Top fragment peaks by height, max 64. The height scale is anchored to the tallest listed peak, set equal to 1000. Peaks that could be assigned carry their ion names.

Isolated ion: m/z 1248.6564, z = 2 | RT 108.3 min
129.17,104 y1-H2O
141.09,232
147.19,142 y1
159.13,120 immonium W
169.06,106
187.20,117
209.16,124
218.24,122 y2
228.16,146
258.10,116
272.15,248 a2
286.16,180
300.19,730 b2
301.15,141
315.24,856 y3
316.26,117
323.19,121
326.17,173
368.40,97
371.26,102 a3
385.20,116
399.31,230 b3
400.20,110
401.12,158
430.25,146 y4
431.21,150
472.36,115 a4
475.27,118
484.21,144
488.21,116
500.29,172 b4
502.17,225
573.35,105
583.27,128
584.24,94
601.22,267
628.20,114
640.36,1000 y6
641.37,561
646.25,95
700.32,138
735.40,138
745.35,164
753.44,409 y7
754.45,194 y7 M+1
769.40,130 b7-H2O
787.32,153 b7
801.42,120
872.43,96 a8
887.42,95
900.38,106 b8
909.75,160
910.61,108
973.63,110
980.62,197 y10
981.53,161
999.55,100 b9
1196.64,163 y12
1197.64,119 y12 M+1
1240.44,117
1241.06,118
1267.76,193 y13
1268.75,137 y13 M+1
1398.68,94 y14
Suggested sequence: IWVTDDGLVVMASEAGVLPLDPAK
ID confidence: 0.99
Not ruled out: none
PTMs: none
Calculated mass: 2495.2982 Da
Measured neutral mass: 2495.298 Da
Stretches of unproven order: I1-W2, D5-G7, S13-E14, A15-V17, P19-L20

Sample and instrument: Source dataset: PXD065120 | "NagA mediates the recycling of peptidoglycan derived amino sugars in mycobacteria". Species of origin: Mycolicibacterium smegmatis. Sample details: material: whole cells; medium: Middlebrook 7H9; time: mid-exponential phase (OD600 0.8); genotype: nagA deletion mutant. Proteins were subjected to digestion with trypsin. Tandem mass spectra were obtained on Orbitrap Fusion. The fragment scans are low resolution (about ±0.5 m/z).